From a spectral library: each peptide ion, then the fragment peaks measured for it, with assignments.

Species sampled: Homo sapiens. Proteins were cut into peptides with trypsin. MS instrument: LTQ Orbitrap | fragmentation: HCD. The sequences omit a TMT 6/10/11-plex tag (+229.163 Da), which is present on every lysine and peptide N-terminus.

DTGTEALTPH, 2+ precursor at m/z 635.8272
156.077 <100> [y1]
804.394 <72> [b6]
733.356 <69> [b5]
235.119 <66> [y2-H2O]
253.130 <52> [y2]
110.071 <35> [imm(H)]
230.170 <19> [intact tag]
917.478 <19> [b7]
604.312 <15> [b4]
705.361 <14> [a5]
345.197 <12> [b1]
776.398 <12> [a6]
603.858 <9>
889.482 <8> [a7]
503.267 <7> [b3]
1000.514 <7> [b8-H2O]
446.245 <6> [b2]
576.319 <6> [a4]
358.177 <6>
715.346 <5> [b5-H2O]
586.303 <5> [b4-H2O]
974.503 <5>
166.061 <5>
207.124 <4>
786.383 <4> [b6-H2O]
732.360 <4>
273.213 <4>
248.181 <4>
803.395 <4>
1018.522 <3> [b8]
990.528 <3> [a8]
116.071 <3>
191.129 <3>
293.655 <3>
418.251 <3> [a2]
376.277 <3>
400.276 <3>
689.330 <3>
188.160 <3>
171.112 <2>
Estimated probability: 0.99

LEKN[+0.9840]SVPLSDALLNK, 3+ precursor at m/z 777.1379
230.170 <100> [intact tag]
472.795 <90> [b4^2]
713.439 <38>
771.943 <36> [b10^2]
516.311 <35> [b5^2]
376.276 <31> [y1]
490.320 <29> [y2]
565.846 <24> [b6^2]
110.071 <22>
603.403 <20> [y3]
551.849 <20>
787.530 <18> [y5]
248.182 <16>
807.464 <15> [b11^2]
944.579 <14> [b4]
329.239 <13>
1385.819 <13> [y11]
654.405 <12>
136.076 <12>
436.803 <11>
472.297 <11> [b2]
989.581 <11> [y7]
1199.725 <10> [y9]
120.081 <9>
343.256 <9> [b1]
301.245 <9>
176.160 <9>
183.149 <9>
787.448 <8>
424.286 <8>
175.119 <8>
566.816 <8>
525.362 <7>
415.282 <7> [b3^2]
175.156 <7>
786.460 <7>
718.400 <7>
614.375 <6> [b7^2]
656.915 <6>
1031.614 <6> [b5]
Estimated probability: 0.99

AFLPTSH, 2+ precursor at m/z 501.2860
156.077 <100> [y1]
110.071 <86> [imm(H)]
448.276 <79> [b2]
561.360 <61> [b3]
230.171 <47> [intact tag]
301.208 <31> [b1]
243.109 <21> [y2]
533.365 <19> [a3]
225.098 <17> [y2-H2O]
420.282 <15> [a2]
376.276 <14>
846.531 <10>
273.213 <9> [a1]
120.081 <9> [imm(F)]
845.534 <7>
848.538 <7>
229.168 <6>
661.408 <6>
400.277 <6>
759.463 <6> [b5]
441.209 <5> [y4]
343.255 <5>
175.119 <4>
197.104 <4>
181.098 <4> [int(PT-H2O)]
315.260 <4>
731.466 <4> [a5]
248.181 <4>
658.414 <4> [b4]
628.388 <4>
188.160 <3>
741.455 <3> [b5-H2O]
199.108 <3> [int(PT)]
179.093 <3>
171.113 <3> [int(PT-CO)]
715.438 <3>
844.527 <3>
136.076 <3>
344.156 <3> [y3]
375.274 <3>
Estimated probability: 0.99

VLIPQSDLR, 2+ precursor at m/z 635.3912
288.203 <100> [y2]
230.170 <69> [intact tag]
442.323 <62> [b2]
555.408 <48> [b3]
175.119 <36> [y1]
329.239 <35> [b1]
301.244 <22> [a1]
715.374 <22> [y6]
1112.649 <18>
941.542 <16> [y8]
1115.656 <14>
428.178 <13> [int(PQSD)]
376.276 <13>
552.810 <12>
226.119 <11> [int(PQ)]
698.348 <10> [y6-NH3]
110.071 <9>
271.177 <9> [y2-NH3]
158.093 <9> [y1-NH3]
527.412 <8> [a3]
488.289 <8>
1111.648 <8>
115.087 <8>
982.579 <7> [b7]
538.813 <7>
828.458 <7> [y7]
474.291 <6>
414.328 <6> [a2]
248.181 <6>
560.398 <6>
188.160 <6>
489.360 <6>
156.113 <5>
175.157 <4>
344.250 <4>
358.249 <4>
1040.612 <4>
116.071 <4>
655.342 <4>
673.382 <4>
Estimated probability: 0.99